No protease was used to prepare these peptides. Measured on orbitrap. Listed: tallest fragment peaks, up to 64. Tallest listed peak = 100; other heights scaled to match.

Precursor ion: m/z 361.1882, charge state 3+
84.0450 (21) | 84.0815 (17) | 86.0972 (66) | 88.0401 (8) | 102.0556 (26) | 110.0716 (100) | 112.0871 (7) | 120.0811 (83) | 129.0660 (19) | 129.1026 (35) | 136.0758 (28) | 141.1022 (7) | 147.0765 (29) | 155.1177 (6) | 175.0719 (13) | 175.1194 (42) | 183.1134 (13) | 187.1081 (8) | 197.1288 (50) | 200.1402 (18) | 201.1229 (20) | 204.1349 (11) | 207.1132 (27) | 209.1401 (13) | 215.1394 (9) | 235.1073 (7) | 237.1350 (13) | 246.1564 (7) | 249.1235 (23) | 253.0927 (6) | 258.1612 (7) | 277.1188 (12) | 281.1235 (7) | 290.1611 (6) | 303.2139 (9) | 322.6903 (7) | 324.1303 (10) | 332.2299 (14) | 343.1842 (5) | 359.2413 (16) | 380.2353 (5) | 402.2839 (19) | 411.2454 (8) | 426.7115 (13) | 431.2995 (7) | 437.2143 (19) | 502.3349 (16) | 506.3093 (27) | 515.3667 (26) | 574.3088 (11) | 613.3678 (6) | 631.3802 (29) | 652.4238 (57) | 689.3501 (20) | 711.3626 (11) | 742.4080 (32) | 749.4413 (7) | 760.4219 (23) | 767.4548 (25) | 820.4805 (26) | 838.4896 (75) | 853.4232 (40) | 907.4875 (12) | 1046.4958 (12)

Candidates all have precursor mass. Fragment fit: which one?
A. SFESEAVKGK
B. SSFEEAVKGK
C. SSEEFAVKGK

The answer is SSFEEAVKGK, option B. Ion matches (b and y): 6 for A, 8 for B and 6 for C.

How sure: almost certain
Annotation: 204.1349 -> y2, 332.2299 -> y3, 431.2995 -> y4, 502.3349 -> y5, 631.3802 -> y6, 760.4219 -> y7, 907.4875 -> y8, 175.0719 -> b2, 129.1026 -> y1-H2O, 187.1081 -> y2-NH3, 613.3678 -> y6-H2O, 742.4080 -> y7-H2O, 147.0765 -> a2, 84.0450 -> imm(E-H2O), 84.0815 -> imm(K-NH3), 102.0556 -> imm(E), 120.0811 -> imm(F)